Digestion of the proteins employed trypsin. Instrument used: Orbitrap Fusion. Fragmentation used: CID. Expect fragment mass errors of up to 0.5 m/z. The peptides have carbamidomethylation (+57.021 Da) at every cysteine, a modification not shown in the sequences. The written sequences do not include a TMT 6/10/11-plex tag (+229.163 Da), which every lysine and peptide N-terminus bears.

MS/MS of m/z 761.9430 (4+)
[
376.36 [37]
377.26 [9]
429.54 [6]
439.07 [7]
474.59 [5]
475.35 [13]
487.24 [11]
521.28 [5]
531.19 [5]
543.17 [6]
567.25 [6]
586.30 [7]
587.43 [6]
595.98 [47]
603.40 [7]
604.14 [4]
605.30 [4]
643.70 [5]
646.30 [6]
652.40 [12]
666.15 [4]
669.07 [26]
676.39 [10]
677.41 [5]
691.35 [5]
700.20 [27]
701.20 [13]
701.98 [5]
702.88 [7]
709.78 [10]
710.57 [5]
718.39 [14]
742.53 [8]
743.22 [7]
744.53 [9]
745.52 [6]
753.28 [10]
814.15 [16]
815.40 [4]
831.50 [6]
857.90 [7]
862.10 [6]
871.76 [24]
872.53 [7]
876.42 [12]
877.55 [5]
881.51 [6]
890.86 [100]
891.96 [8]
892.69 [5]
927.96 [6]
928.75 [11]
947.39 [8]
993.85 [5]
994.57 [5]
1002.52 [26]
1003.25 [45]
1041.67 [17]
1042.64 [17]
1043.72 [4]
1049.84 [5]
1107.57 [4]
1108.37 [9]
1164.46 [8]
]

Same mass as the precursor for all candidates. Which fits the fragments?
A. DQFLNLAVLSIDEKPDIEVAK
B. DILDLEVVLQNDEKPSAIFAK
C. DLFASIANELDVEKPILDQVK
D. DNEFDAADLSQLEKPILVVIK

Choose C, DLFASIANELDVEKPILDQVK. Per candidate, the matched b and y ions number 3 for A, 3 for B, 20 for C and 3 for D.

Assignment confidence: high
Matched peaks: 376.36 (y1), 377.26 (y1 iso1), 475.35 (y2), 595.98 (b9++), 603.40 (y3), 605.30 (b3), 652.40 (b10++), 676.39 (b4), 677.41 (b4 iso1), 700.20 (y8++ or y14+++), 709.78 (b11++), 718.39 (y4), 814.15 (y10++), 831.50 (y5), 871.76 (y11++), 876.42 (b6), 877.55 (b6 iso1), 1002.52 (b14++), 1041.67 (y7), 1049.84 (y14++)